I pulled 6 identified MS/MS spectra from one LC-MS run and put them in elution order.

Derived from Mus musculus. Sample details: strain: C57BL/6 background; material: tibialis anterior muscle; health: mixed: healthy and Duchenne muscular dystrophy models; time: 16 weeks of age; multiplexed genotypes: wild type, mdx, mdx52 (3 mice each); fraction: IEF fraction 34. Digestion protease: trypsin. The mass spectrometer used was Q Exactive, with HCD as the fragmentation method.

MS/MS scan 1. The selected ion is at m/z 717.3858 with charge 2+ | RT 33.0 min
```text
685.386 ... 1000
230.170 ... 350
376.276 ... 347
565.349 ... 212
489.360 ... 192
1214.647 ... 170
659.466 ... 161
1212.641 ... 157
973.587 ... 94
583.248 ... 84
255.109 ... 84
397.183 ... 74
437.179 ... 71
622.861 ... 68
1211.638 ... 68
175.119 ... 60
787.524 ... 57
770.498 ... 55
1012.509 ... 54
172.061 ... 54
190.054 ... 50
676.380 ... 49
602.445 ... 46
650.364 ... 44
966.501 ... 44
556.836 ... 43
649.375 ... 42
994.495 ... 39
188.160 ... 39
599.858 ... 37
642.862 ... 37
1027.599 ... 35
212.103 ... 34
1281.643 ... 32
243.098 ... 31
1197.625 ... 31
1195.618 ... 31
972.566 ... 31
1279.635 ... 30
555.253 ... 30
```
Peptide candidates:
  [+42.0106]-M[+15.9949]DRGEQGLLK[+229.1629] (secure, 99%)
Precursor mass error: +1.6 ppm | Matched intensity: 69%
Matched peaks: {"190.054": "b1+", "230.170": "tag ion", "376.276": "y1+", "397.183": "b3-CH4SO+", "489.360": "y2+", "556.836": "y8-NH3++", "565.349": "y8++", "583.248": "b5-CH4SO+", "602.445": "y3+", "622.861": "y9++", "659.466": "y4+", "685.386": "precursor-CH4SO++", "770.498": "y5-NH3+", "787.524": "y5+", "973.587": "y7+", "994.495": "b9-CH4SO+"}

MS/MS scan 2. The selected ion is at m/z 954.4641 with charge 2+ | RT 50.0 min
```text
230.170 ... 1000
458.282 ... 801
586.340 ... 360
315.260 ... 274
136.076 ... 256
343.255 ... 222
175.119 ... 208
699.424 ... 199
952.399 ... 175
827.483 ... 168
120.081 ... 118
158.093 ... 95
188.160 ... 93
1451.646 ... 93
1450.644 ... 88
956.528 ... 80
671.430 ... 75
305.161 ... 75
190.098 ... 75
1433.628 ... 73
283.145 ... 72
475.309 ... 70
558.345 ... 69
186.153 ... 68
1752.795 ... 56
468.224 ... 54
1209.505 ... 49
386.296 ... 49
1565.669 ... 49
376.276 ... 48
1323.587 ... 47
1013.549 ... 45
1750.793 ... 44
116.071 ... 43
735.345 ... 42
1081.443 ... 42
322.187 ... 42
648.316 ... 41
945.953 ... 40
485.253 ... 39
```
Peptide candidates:
  [+229.1629]-IDQLQEGC[+57.0215]SYYFR (secure, 99%)
Precursor mass error: +2.6 ppm | Matched intensity: 88%
Matched peaks: {"120.081": "imm F", "136.076": "imm Y", "158.093": "y1-NH3+", "175.119": "y1+", "230.170": "tag ion", "305.161": "y2-NH3+", "315.260": "a1+", "322.187": "y2+", "343.255": "b1+", "458.282": "b2+", "468.224": "y3-NH3+", "485.253": "y3+", "558.345": "a3+", "586.340": "b3+", "648.316": "y4+", "671.430": "a4+", "699.424": "b4+", "735.345": "y5+", "827.483": "b5+", "945.953": "precursor-NH3++", "952.399": "y7+", "956.528": "b6+", "1013.549": "b7+", "1081.443": "y8+", "1209.505": "y9+", "1433.628": "y11-NH3+", "1450.644": "y11+", "1451.646": "y11+ isotope", "1565.669": "y12+"}

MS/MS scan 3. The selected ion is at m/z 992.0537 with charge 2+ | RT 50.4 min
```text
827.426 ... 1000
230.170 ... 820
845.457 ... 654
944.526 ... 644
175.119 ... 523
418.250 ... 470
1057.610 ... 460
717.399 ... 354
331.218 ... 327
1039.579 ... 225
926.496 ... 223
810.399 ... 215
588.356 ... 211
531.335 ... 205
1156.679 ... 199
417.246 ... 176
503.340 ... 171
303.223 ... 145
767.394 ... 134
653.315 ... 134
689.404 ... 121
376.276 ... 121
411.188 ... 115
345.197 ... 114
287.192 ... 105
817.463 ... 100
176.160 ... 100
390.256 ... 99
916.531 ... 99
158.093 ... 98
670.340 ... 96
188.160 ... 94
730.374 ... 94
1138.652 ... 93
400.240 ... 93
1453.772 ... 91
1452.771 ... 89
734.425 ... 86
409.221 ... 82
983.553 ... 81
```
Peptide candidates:
  [+229.1629]-TSLGEQVIVPPSELER (secure, 99%)
Precursor mass error: +2.1 ppm | Matched intensity: 89% | Species: Mus musculus
Matched peaks: {"158.093": "y1-NH3+", "175.119": "y1+", "230.170": "tag ion", "303.223": "a1+", "331.218": "b1+", "390.256": "a2+", "400.240": "b2-H2O+", "411.188": "internal PPSE", "417.246": "y3+", "418.250": "b2+", "503.340": "a3+", "531.335": "b3+", "588.356": "b4+", "653.315": "internal PPSELE", "689.404": "a5+", "717.399": "b5+", "730.374": "y6+", "810.399": "y7-NH3+", "817.463": "a6+", "827.426": "y7+", "845.457": "b6+", "916.531": "a7+", "926.496": "y8+", "944.526": "b7+", "1039.579": "y9+", "1057.610": "b8+", "1138.652": "y10+", "1156.679": "b9+", "1452.771": "y13+", "1453.772": "y13+ isotope"}

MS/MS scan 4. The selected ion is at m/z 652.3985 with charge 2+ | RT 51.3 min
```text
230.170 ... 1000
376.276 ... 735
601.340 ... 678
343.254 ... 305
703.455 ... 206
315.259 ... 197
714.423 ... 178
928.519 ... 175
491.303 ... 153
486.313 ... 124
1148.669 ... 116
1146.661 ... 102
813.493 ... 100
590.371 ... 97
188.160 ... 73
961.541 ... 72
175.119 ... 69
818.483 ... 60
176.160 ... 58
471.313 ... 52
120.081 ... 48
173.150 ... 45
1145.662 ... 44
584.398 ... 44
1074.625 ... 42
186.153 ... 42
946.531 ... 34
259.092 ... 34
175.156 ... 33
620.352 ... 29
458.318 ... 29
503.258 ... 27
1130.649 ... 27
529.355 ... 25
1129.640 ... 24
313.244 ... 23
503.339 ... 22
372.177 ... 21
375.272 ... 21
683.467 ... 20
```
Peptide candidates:
  [+229.1629]-LEELVDK[+229.1629] (secure, 98%)
Precursor mass error: +1.8 ppm | Matched intensity: 76%
Matched peaks: {"230.170": "tag ion", "259.092": "internal EE", "315.259": "a1+", "343.254": "b1+", "372.177": "internal EEL", "376.276": "y1+", "491.303": "y2+", "590.371": "y3+", "601.340": "b3+", "703.455": "y4+", "714.423": "b4+", "813.493": "b5+", "928.519": "b6+", "961.541": "y6+"}

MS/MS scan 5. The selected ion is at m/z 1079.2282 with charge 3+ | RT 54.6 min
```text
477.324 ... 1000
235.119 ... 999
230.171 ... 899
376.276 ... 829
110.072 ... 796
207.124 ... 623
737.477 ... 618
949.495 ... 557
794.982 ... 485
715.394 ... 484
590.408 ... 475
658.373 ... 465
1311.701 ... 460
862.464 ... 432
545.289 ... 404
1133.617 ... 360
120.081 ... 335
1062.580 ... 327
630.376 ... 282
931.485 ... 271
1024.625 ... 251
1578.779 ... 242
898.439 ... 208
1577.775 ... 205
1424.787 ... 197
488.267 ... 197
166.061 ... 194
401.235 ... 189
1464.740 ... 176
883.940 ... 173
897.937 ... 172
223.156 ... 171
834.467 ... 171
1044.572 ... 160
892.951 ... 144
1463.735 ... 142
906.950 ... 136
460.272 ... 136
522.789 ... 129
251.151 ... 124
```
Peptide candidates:
  [+229.1629]-GNSGLGFSIAGGTDNPHIGDDSSIFITK[+229.1629] (secure, 99%)
Precursor mass error: +2.0 ppm | Matched intensity: 91% | Species: Mus musculus
Matched peaks: {"110.072": "imm H", "120.081": "imm F", "207.124": "internal PH-CO", "223.156": "internal HI-CO", "230.171": "tag ion", "235.119": "internal PH", "251.151": "internal HI", "376.276": "y1+", "401.235": "b2+", "460.272": "a3+", "477.324": "y2+", "488.267": "b3+", "545.289": "b4+", "590.408": "y3+", "630.376": "a5+", "658.373": "b5+", "715.394": "b6+", "737.477": "y4+", "834.467": "a7+", "862.464": "b7+", "897.937": "b17-NH3++", "898.439": "b17-NH3++ isotope", "931.485": "b8-H2O+", "949.495": "b8+", "1024.625": "y7+", "1044.572": "b9-H2O+", "1062.580": "b9+", "1133.617": "b10+", "1311.701": "y10+", "1424.787": "y11+", "1463.735": "b14+", "1464.740": "b14+ isotope", "1577.775": "b15+", "1578.779": "b15+ isotope"}

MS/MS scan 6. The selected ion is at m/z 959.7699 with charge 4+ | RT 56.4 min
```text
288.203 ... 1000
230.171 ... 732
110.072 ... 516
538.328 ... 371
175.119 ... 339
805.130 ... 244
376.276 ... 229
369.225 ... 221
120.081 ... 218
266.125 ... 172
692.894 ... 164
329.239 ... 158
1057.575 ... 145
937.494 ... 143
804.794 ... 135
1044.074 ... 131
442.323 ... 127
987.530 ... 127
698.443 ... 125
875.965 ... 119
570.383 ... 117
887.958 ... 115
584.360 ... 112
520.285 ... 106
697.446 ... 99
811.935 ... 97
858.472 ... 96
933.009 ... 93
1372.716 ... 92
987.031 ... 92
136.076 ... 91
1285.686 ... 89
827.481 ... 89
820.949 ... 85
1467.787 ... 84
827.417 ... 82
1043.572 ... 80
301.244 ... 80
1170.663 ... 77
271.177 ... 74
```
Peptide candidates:
  [+229.1629]-VLQQETEIDSIHQLVVGATENIK[+229.1629]EGNEDIR (secure, 99%)
Precursor mass error: +3.5 ppm | Matched intensity: 68% | Species: Mus musculus
Matched peaks: {"110.072": "imm H", "175.119": "y1+", "230.171": "tag ion", "266.125": "internal HQ", "271.177": "y2-NH3+", "288.203": "y2+", "301.244": "a1+", "329.239": "b1+", "442.323": "b2+", "570.383": "b3+", "698.443": "b4+", "811.935": "b12++", "827.481": "b5+", "875.965": "b13++", "887.958": "y14++", "937.494": "y15++", "987.031": "y16++", "987.530": "y16++ isotope", "1043.572": "y17++", "1044.074": "y17++ isotope", "1057.575": "b7+", "1170.663": "b8+", "1285.686": "b9+", "1372.716": "b10+", "1467.787": "b11-H2O+"}